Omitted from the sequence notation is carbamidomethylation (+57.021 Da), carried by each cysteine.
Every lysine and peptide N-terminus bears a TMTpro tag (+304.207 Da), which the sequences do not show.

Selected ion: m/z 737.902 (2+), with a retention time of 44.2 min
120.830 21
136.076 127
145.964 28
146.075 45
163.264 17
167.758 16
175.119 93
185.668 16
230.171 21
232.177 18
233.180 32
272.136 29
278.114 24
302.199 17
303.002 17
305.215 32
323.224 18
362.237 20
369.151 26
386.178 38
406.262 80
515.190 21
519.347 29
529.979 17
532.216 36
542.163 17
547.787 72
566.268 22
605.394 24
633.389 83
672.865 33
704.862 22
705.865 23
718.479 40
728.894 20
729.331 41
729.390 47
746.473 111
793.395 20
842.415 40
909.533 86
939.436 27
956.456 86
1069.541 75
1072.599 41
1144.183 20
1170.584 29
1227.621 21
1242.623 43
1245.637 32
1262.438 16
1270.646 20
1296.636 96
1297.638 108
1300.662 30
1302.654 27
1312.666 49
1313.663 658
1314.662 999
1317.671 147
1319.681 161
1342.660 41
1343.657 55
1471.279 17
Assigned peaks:
- 175.119: y1
- 566.268: y4
- 729.331: y5
- 842.415: y6
- 956.456: y7
- 1069.541: y8
- 406.262: b1
- 519.347: b2
- 633.389: b3
- 746.473: b4
- 909.533: b5
- 1072.599: b6
- 272.136: y2-NH3
- 386.178: y3-NH3
- 939.436: y7-NH3
- 605.394: a3
- 718.479: a4
- 728.894: prec-H2O++
- 729.390: prec-NH3++
- 136.076: imm Y
- 305.215: cleaved tag
Possible peptides: {"TINLYYNNR": "very strong"}
Calculated mass: 1473.7901 Da
Matched intensity: 27%
Bond coverage: 7 of 8
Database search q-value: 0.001
Protein: E3 ubiquitin-protein ligase UBR4 (Ubr4, A2AN08)
Taxon: Mus musculus
Neutral mass: 1473.789 Da

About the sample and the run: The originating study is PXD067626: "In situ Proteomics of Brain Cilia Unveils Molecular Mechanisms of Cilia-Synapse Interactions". Organism of origin: Mus musculus. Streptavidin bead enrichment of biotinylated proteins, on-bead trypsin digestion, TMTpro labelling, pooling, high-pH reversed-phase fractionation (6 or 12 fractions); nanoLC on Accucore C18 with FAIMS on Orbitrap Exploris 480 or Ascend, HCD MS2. Experimental condition: extract: streptavidin-enriched biotinylated proteins; fraction: fraction 8. Digested with trypsin. For these spectra the fragmentation method was HCD.